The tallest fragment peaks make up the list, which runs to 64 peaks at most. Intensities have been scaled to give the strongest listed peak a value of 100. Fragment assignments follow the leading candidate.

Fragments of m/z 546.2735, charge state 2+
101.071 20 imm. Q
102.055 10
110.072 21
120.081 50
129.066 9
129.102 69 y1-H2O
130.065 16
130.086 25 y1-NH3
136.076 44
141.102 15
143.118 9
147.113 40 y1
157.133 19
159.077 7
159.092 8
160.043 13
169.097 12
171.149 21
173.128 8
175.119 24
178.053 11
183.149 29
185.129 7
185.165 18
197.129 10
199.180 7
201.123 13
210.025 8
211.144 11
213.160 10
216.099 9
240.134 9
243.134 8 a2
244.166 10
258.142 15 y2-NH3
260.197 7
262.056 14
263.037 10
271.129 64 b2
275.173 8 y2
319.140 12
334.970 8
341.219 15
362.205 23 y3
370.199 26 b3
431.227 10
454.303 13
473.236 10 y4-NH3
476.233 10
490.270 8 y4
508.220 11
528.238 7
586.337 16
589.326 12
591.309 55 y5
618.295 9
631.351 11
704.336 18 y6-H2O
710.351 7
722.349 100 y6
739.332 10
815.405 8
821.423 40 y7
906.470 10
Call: (+42.01)-DIVMTQSQK
Reliability: confident
Mods: acetylation on the N-terminus; Calculated monoisotopic mass: 1090.5329 Da; Error: -0.4 ppm; Explained intensity: 45%; Backbone bonds with an ion: 7 of 8; Neutral mass: 1090.532 Da; Residues whose order the peaks leave open: D1-I2

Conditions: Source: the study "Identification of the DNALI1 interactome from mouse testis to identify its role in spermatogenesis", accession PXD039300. The sample was sourced from Mus musculus. Sample details: material: testis; genotype: wild type; treatment: anti-DNALI1 immunoprecipitation; extract: anti-DNALI1 immunoprecipitate; method: Orbitrap Fusion HCD DDA. The peptides result from digestion with trypsin. Peaks come from MaxQuant's processed lists, in which most multiply charged fragments are given as 1+.